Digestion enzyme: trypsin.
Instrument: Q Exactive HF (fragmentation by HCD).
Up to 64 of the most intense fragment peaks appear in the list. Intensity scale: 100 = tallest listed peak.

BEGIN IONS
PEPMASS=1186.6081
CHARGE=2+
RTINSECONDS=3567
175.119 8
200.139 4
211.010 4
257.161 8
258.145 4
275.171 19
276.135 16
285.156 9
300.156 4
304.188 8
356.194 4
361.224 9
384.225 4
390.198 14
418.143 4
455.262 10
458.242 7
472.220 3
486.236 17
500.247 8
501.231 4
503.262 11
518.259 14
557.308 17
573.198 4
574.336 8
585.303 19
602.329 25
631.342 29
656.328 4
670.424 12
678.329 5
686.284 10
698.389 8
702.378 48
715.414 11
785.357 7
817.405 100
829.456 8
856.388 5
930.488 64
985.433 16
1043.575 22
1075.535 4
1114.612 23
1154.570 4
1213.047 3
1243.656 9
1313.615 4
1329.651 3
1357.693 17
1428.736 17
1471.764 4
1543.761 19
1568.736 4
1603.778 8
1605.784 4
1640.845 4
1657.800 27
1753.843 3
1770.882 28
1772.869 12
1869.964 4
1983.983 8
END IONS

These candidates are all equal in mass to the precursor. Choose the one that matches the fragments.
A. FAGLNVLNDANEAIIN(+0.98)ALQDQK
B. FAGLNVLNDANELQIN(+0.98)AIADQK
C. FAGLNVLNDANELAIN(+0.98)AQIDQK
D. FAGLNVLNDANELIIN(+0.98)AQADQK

Choice A, FAGLNVLNDANEAIIN(+0.98)ALQDQK.

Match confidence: 99%
Fragment assignments: 257.161 y2-18 | 258.145 y2-17 | 275.171 y2 | 276.135 b3 | 285.156 GLN internal | 300.156 IN(+0.98)A internal | 356.194 AGLN internal | 384.225 GLNV internal | 390.198 y3 | 486.236 b5-17 | 500.247 y4-18 | 501.231 y4-17 | 503.262 b5 | 518.259 y4 | 574.336 a6 | 585.303 b6-17 | 602.329 b6 | 631.342 y5 | 698.389 b7-17 | 702.378 y6 | 715.414 b7 | 817.405 y7 | 829.456 b8 | 930.488 y8 | 1043.575 y9 | 1114.612 y10 | 1243.656 y11 | 1329.651 b13 | 1357.693 y12 | 1428.736 y13 | 1543.761 y14 | 1657.800 y15 | 1770.882 y16 | 1869.964 y17 | 1983.983 y18